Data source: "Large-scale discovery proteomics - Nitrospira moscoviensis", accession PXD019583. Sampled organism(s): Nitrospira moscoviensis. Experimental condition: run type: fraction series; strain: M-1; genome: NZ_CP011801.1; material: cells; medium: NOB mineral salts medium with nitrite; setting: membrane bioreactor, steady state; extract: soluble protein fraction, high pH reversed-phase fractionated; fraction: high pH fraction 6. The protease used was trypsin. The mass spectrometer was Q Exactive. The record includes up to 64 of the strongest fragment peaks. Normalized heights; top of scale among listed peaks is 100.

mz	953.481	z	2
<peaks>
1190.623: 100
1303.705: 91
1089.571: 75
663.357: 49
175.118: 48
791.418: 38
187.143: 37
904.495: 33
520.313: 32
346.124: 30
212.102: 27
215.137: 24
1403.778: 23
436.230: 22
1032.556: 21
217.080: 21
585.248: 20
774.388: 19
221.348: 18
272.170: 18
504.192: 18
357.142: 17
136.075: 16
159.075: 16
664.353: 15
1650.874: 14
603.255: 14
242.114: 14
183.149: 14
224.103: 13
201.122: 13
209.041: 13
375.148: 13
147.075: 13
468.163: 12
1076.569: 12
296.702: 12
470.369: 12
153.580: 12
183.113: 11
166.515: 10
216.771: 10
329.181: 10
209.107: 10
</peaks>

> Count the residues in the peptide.
19 residues long.

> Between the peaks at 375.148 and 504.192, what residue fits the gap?
The difference is 129.044, which corresponds to glutamate (E), residue mass 129.043.

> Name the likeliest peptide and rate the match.
- GTTDEVLTGQLQGGLGGFR (prob. 99%)

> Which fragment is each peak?
175.118 y1 | 436.230 y4 | 663.357 y7 | 791.418 y8 | 904.495 y9 | 1032.556 y10 | 1089.571 y11 | 1190.623 y12 | 1303.705 y13 | 159.075 b2 | 375.148 b4 | 504.192 b5 | 603.255 b6 | 774.388 y8-NH3 | 242.114 b3-H2O | 357.142 b4-H2O | 585.248 b6-H2O | 187.143 internal LT-CO | 215.137 internal LT | 217.080 internal TD | 346.124 internal TDE

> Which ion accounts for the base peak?
Peak m/z 1190.623 -> y12: the last 12 residues (TGQLQGGLGGFR), charge 1+.

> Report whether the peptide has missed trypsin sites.
None present.